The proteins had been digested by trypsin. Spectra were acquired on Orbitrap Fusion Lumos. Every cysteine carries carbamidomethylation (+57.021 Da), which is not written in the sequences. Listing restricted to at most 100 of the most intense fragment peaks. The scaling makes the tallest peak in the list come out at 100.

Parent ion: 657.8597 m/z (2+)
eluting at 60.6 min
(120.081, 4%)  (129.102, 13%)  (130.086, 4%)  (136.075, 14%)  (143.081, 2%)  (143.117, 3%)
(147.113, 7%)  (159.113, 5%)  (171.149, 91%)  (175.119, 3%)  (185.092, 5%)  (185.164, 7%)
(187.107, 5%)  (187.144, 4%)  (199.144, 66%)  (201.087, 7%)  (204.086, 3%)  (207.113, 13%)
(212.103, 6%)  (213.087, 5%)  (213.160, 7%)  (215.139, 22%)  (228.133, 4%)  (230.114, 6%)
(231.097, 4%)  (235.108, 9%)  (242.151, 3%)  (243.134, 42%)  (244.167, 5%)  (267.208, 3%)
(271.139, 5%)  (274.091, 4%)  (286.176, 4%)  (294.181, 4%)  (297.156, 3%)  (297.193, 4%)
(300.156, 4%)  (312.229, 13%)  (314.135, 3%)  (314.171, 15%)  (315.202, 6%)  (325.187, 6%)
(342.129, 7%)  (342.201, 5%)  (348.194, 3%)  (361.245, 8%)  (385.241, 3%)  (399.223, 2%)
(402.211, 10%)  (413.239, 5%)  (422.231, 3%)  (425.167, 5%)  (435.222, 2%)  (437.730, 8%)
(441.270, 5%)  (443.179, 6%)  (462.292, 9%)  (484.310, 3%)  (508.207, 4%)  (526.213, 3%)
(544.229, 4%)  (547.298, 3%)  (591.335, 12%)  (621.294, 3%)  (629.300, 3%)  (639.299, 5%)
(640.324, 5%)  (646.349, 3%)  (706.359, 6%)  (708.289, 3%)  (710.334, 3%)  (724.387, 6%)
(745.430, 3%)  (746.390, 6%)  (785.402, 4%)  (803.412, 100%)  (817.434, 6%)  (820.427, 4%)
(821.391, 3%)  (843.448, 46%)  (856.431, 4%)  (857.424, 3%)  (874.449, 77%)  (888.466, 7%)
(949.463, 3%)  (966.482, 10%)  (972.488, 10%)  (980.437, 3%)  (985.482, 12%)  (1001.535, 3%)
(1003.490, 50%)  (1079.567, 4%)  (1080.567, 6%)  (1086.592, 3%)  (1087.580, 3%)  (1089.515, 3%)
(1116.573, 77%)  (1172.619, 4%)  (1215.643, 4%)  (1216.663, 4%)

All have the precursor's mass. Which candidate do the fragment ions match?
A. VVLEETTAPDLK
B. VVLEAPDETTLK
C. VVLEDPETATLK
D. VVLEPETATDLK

Answer: B
b and y ions with a match: 10 for A, 16 for B, 10 for C and 10 for D.

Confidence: confident
Peak assignments: 147.113 y1 +K; 361.245 y3 +TL; 462.292 y4 +T; 591.335 y5 +E; 706.359 y6 +D; 803.412 y7 +P; 402.211 y7^2+; 874.449 y8 +A; 437.730 y8^2+; 1003.490 y9 +E; 1116.573 y10 +L; 1215.643 y11 +V; 199.144 b2 +VV; 312.229 b3 +L; 441.270 b4 +E; 724.387 b7 +APD; 129.102 y1-H2O; 130.086 y1-NH3; 785.402 y7-H2O; 856.431 y8-H2O; 857.424 y8-NH3; 985.482 y9-H2O; 171.149 a2; 185.092 internal PD-CO; 185.164 internal VL-CO; 187.144 internal TL-CO; 201.087 internal EA; 213.087 internal PD; 213.160 internal VL; 215.139 internal TL; 231.097 internal ET; 243.134 internal LE; 314.171 internal LEA; 342.129 internal PDE; 342.201 internal VLE; 413.239 internal VLEA; 443.179 internal PDET
Apparently also in the isolation window: GATLEPAQLGMAR, 2+, precursor 657.84. Ions: 175.119 y1; 230.114 b3; 547.298 y5; 843.448 y8; 972.488 y9